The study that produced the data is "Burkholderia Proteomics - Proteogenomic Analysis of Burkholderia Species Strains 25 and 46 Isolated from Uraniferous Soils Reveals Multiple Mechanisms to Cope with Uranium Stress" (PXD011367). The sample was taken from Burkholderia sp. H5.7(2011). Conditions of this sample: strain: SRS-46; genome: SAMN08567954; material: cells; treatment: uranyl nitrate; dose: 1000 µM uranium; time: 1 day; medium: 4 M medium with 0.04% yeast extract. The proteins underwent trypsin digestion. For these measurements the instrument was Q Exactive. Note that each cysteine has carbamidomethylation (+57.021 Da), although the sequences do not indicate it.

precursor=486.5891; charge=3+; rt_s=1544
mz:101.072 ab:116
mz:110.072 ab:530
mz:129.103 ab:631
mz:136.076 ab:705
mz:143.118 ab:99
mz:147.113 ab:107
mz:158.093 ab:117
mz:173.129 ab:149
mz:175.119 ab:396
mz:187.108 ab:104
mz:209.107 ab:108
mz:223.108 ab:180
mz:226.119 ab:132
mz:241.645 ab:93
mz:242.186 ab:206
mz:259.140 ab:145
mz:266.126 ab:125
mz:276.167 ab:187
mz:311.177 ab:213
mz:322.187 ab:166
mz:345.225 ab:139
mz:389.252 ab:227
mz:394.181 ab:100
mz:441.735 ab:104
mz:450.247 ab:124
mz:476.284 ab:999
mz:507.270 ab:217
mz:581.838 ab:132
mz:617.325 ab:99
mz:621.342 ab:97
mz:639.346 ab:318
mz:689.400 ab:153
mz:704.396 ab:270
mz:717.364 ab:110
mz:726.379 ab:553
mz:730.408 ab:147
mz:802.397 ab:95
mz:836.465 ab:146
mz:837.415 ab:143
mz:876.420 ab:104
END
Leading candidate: IAHQGPQSYSLTR, probability 99%
Formula: C63H100N20O20
Precursor error: +2.2 ppm
Cleavages seen: 9 of 12
Stretches of unproven order: I1-H3, P6-Q7
Labelled peaks:
* 101.072 = imm(Q)
* 110.072 = imm(H)
* 136.076 = imm(Y)
* 158.093 = y1-NH3
* 175.119 = y1
* 226.119 = PQ internal
* 259.140 = y2-NH3
* 266.126 = HQ internal
* 276.167 = y2
* 322.187 = b3
* 389.252 = y3
* 394.181 = AHQG internal
* 450.247 = b4
* 476.284 = y4
* 507.270 = b5
* 621.342 = y5-H2O
* 639.346 = y5
* 726.379 = y6
* 837.415 = y7-NH3